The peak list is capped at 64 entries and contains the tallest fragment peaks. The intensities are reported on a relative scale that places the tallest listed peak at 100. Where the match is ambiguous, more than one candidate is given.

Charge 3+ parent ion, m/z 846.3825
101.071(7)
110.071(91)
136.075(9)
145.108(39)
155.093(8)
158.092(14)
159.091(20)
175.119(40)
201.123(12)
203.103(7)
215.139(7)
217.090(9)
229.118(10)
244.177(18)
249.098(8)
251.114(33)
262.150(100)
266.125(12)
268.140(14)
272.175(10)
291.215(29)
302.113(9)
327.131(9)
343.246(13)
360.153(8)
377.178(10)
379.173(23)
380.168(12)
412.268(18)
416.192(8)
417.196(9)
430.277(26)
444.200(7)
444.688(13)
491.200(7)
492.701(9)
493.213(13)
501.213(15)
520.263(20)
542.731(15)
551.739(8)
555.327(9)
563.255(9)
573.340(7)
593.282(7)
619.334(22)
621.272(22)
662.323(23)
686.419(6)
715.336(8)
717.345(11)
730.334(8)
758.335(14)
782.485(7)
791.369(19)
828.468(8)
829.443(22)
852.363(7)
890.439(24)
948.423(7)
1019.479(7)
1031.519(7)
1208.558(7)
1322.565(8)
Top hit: (ac)-AHQNQHQDTIDSTEVEVWDSR
Confidence: confident
Also possible: nothing close
Modified residues: acetylation on the N-terminus
Molecular formula: C105H157N33O41
Monoisotopic mass: 2536.1215 Da
Protein match: Lysophosphatidylcholine acyltransferase 2B (Lpcat2b, Q9D5U0)
Order not shown by the fragments: A1-H2, Q7-D8, I10-T13
Ions assigned:
101.071: Q immonium
110.071: H immonium
158.092: y1-NH3
159.091: W immonium
175.119: y1
201.123: ID-CO internal
215.139: TI internal
229.118: ID internal
251.114: b2
262.150: y2
266.125: HQ internal
302.113: WD internal
360.153: y3-NH3
377.178: y3
379.173: b3
380.168: HQN internal
417.196: TIDS internal
492.701: b8-NH3^2
493.213: b4
501.213: b8^2
542.731: b9-H2O^2
551.739: b9^2
563.255: y4
593.282: a5
621.272: b5
662.323: y5
730.334: a6
758.335: b6
791.369: y6
890.439: y7
1019.479: y8

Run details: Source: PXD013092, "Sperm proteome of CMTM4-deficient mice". The analysed material came from Mus musculus. The sample: material: sperm; itraq mix: Cmtm4 knockout and wild type. Proteolysis: trypsin. Measurements were performed with Q Exactive as the instrument.